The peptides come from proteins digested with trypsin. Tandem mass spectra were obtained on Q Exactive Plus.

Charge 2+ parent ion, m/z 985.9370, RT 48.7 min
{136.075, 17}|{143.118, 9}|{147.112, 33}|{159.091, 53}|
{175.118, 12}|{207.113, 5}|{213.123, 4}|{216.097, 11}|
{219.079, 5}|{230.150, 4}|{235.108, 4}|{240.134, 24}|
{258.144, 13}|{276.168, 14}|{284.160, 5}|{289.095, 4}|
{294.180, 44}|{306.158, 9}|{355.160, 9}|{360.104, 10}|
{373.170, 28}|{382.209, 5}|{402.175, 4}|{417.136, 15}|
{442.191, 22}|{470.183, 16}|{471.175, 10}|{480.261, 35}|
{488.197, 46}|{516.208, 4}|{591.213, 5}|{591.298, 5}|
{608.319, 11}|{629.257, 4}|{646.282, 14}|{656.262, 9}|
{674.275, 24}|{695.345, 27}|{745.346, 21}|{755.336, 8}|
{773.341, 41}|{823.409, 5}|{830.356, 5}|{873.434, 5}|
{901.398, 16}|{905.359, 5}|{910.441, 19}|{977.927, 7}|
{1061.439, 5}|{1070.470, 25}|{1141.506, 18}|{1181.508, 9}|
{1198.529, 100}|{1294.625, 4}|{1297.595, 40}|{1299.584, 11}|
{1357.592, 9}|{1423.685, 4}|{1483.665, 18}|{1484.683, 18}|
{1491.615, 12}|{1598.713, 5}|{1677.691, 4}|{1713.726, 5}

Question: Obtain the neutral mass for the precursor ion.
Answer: From (m/z − 1.00728) × 2 we get 1969.859 Da.

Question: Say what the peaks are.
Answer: 147.112 -> y1, 159.091 -> immonium W, 216.097 -> SQ internal, 230.150 -> a2, 240.134 -> b2-H2O, 258.144 -> b2, 276.168 -> y2-H2O, 289.095 -> GAC[Carbamidomethyl] internal, 294.180 -> y2, 355.160 -> b3-H2O, 360.104 -> EDD internal, 373.170 -> b3, 402.175 -> SQW internal, 417.136 -> DDW internal, 470.183 -> b4-H2O, 471.175 -> b4-NH3, 480.261 -> y3, 488.197 -> b4, 516.208 -> DDWV internal, 591.298 -> y4-NH3, 608.319 -> y4, 646.282 -> a5, 656.262 -> b5-H2O, 674.275 -> b5, 695.345 -> y5, 745.346 -> a6, 755.336 -> b6-H2O, 773.341 -> b6, 823.409 -> y6, 830.356 -> b7, 901.398 -> b8, 910.441 -> y7, 1061.439 -> b9, 1070.470 -> y8, 1141.506 -> y9, 1181.508 -> y10-NH3, 1198.529 -> y10, 1297.595 -> y11, 1483.665 -> y12, 1491.615 -> b13, 1598.713 -> y13, 1677.691 -> b14, 1713.726 -> y14

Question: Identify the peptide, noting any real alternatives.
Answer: KEDDWVGAC[Carbamidomethyl]SQSQWFK
Estimated confidence: confident, 98%

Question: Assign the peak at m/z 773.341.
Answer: The peak at m/z 773.341 belongs to b6, i.e. the first 6 residues (KEDDWV), charge 1+.

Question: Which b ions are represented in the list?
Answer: b2, b3, b4, b5, b6, b7, b8, b9, b13 and b14.

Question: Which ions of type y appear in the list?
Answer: y1, y2, y3, y4, y5, y6, y7, y8, y9, y10, y11, y12, y13 and y14.

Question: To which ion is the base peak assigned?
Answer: Peak m/z 1198.529 -> y10: the last 10 residues (GACSQSQWFK), charge 1+.